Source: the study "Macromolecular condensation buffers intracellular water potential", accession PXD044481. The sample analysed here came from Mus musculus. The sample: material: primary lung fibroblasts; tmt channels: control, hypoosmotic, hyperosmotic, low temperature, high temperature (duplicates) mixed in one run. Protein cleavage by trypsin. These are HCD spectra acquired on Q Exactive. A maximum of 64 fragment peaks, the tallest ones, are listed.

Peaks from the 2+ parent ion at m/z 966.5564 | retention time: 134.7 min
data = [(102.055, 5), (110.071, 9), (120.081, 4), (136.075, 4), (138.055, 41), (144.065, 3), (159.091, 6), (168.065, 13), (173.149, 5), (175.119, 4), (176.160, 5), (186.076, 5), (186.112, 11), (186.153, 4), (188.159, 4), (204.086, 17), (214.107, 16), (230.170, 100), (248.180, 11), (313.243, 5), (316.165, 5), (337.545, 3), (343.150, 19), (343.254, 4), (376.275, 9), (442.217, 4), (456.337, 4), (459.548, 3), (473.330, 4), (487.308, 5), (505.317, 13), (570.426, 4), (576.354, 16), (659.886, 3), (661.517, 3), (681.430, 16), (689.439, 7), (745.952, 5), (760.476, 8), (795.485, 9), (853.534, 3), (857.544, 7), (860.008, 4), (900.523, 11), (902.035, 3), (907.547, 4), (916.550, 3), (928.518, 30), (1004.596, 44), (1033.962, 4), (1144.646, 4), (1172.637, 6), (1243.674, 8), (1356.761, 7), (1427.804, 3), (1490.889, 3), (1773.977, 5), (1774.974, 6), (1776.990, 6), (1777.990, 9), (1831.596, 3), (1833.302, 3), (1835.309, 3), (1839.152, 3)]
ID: [TMT6plex]-IEVEK[Succinyl]PFAIAK[TMT6plex]E
Match confidence: 90%
Other possibilities: -
Theoretical neutral mass: 1931.1021 Da | Precursor error: -2.0 ppm | Share of listed intensity explained: 49% | Bonds covered: 7 of 11 | Species: Mus musculus | Measured neutral mass: 1931.098 Da
Explained peaks: Imm-E = 102.06, Imm-F = 120.08, whole tag = 230.17, int(PFA) = 316.17, b1+ = 343.25, y2-H2O+ = 487.31, y2+ = 505.32, y3+ = 576.35, y4+ = 689.44, y5+ = 760.48, int(PFAIAK[TMT6plex]) = 857.54, a5+ = 900.52, y6+ = 907.55, b5+ = 928.52, y7+ = 1004.60, a7+ = 1144.65, b7+ = 1172.64, b8+ = 1243.67, b9+ = 1356.76, b10+ = 1427.80